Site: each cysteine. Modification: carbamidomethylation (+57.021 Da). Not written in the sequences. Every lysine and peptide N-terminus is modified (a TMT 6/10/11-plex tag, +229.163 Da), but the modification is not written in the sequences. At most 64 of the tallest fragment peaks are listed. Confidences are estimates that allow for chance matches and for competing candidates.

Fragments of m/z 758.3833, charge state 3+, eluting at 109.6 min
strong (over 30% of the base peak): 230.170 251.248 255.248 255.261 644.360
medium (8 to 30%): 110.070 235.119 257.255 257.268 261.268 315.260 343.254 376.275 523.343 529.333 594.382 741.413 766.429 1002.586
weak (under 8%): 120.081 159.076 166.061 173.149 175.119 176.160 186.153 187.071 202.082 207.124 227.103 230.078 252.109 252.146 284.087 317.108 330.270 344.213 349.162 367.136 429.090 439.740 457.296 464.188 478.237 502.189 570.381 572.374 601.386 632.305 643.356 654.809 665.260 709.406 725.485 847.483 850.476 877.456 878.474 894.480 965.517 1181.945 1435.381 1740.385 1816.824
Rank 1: LWDPHNDSNAQGDAFK
Chance of being right: 0.99
Not ruled out: -
Elemental formula: C95[13C]8H151N25[15N]2O31
Theoretical neutral mass: 2272.1278 Da
Precursor error: +0.1 ppm
Source protein: U1 small nuclear ribonucleoprotein 70 kDa (A0A3Q2CCX6)
Measured neutral mass: 2272.128 Da
Residues whose order the peaks leave open: N6-N9
Fragment assignments: 110.070 immonium H | 120.081 immonium F | 159.076 int(DA-CO) | 187.071 int(DA) | 202.082 int(SN) | 207.124 int(PH-CO) | 230.078 int(ND) | 230.170 intact tag | 235.119 int(PH) | 252.109 int(HN) | 315.260 a1 | 317.108 int(NDS) | 343.254 b1 | 349.162 int(PHN) | 367.136 int(HND) | 376.275 y1 | 439.740 b5^2 | 464.188 int(DPHN) | 523.343 y2 | 529.333 b2 | 594.382 y3 | 632.305 y10-H2O^2 | 644.360 b3 | 654.809 b9^2 | 665.260 int(PHNDSN) | 709.406 y4 | 741.413 b4 | 766.429 y5 | 850.476 a5 | 877.456 y6-NH3 | 878.474 b5 | 894.480 y6 | 965.517 y7

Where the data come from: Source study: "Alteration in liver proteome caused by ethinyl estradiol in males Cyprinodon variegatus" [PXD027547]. Sample: Cyprinodon variegatus. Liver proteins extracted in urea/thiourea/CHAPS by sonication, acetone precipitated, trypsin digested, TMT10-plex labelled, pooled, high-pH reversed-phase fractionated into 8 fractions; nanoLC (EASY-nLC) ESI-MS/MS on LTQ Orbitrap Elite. The sample: run type: fraction series; material: liver; sex: male; TMT mix: 5 ethinyl estradiol 100 ng/L pools and 5 solvent control (DMSO) pools; time: 7 days exposure. Digest: trypsin. Acquired on LTQ Orbitrap Elite.